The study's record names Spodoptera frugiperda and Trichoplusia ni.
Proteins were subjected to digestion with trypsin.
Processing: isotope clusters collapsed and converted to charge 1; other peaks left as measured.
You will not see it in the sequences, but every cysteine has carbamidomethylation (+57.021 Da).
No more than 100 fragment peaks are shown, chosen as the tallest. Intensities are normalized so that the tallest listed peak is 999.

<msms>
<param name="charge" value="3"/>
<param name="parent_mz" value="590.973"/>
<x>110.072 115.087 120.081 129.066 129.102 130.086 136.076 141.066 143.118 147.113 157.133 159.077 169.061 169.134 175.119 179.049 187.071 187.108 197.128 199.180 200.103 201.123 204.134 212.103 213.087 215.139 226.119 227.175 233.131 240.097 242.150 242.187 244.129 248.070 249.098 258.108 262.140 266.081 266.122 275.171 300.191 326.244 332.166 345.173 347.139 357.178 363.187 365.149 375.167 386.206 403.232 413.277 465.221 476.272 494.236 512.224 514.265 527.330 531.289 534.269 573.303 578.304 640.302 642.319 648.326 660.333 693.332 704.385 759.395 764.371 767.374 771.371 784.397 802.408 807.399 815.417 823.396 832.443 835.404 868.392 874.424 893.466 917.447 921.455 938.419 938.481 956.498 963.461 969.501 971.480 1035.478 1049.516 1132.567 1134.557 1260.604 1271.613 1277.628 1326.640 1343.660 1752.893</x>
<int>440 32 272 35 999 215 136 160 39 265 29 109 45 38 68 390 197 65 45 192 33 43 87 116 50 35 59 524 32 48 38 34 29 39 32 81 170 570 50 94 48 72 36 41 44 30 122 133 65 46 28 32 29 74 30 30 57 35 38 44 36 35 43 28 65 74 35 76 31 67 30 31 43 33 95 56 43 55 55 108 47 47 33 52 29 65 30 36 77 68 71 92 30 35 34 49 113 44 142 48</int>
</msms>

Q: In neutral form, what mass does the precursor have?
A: (m/z − 1.00728) × 3 = 1769.897 Da.

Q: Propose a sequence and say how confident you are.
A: EGLKPNYHQLDITDK (confident, 99%)

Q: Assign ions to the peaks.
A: 110.07 = Imm-H, 129.10 = y1-H2O+, 130.09 = y1-NH3+, 136.08 = Imm-Y, 147.11 = y1+, 159.08 = a2+, 169.06 = b2-H2O+, 187.07 = b2+, 244.13 = y2-H2O+, 262.14 = y2+, 345.17 = y3-H2O+, 357.18 = QLD internal, 363.19 = y3+, 375.17 = PNY internal, 476.27 = y4+, 494.24 = HQLD internal, 512.22 = PNYH internal, 534.27 = b9++, 648.33 = b11++, 704.39 = y6+, 784.40 = b7-H2O+, 802.41 = b7+, 815.42 = y7-NH3+, 832.44 = y7+, 921.46 = b8-H2O+, 969.50 = y8+, 1049.52 = b9-H2O+, 1132.57 = y9+, 1277.63 = b11-H2O+, 1326.64 = y11-NH3+, 1343.66 = y11+